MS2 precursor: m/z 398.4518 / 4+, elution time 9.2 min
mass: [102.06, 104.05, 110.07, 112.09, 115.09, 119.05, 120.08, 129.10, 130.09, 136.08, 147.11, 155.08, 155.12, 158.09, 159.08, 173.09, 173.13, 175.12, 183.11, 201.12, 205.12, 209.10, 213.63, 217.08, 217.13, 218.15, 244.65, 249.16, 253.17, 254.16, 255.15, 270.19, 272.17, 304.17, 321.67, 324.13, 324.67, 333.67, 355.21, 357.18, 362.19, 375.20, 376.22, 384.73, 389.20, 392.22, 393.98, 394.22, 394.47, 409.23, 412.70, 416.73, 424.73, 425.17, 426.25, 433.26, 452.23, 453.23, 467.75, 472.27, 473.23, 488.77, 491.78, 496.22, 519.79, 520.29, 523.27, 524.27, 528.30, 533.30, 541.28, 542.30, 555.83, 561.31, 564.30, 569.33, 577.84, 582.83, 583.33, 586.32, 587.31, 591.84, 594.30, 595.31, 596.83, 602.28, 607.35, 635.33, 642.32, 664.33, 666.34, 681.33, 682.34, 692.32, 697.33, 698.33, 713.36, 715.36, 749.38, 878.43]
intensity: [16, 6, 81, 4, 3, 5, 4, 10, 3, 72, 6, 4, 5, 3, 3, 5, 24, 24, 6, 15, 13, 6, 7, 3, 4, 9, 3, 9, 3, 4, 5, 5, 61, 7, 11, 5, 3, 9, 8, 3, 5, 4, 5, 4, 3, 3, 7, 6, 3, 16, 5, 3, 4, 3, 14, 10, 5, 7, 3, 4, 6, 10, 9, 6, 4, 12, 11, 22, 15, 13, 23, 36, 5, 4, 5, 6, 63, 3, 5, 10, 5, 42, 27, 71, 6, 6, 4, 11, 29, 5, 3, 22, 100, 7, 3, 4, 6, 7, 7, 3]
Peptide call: YLRMANEATDAHAK
Confidence: 99%
Alternative assignments: none found
Calculated monoisotopic mass: 1589.7620 Da | Mass error: +10.1 ppm | Intensity explained: 33% | Bonds covered: 11 of 13 | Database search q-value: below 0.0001 | Species: Acididesulfobacillus acetoxydans | Order not shown by the fragments: Y1-R3
What each peak is:
* 102.06 = imm. E
* 104.05 = imm. M
* 110.07 = imm. H
* 112.09 = imm. R-NH3
* 129.10 = y1-H2O
* 130.09 = y1-NH3
* 136.08 = imm. Y
* 147.11 = y1
* 201.12 = y2-NH3
* 213.63 = y4^2+
* 217.13 = b3^2+
* 218.15 = y2
* 249.16 = a2
* 321.67 = y6^2+
* 324.13 = int. DAH
* 355.21 = y3
* 357.18 = y7^2+
* 375.20 = b6^2+
* 412.70 = y8-H2O^2+
* 426.25 = y4
* 433.26 = b3
* 472.27 = int. LRMA
* 473.23 = int. RMAN
* 523.27 = y5-H2O
* 541.28 = y5
* 564.30 = b4
* 607.35 = a5
* 635.33 = b5
* 642.32 = y6
* 713.36 = y7
* 749.38 = b6
* 878.43 = b7

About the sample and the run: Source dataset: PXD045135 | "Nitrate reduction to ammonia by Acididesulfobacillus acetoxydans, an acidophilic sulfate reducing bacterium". The sample was sourced from Acididesulfobacillus acetoxydans. Sample details: strain: DSM 29876; material: cells; medium: anoxic basal medium with glycerol and yeast extract; time: mid-exponential phase; treatment: sulfate as electron acceptor (20 mM sulfate). Digestion protease: trypsin. MS2 spectra: HCD, acquired on Orbitrap Exploris 480.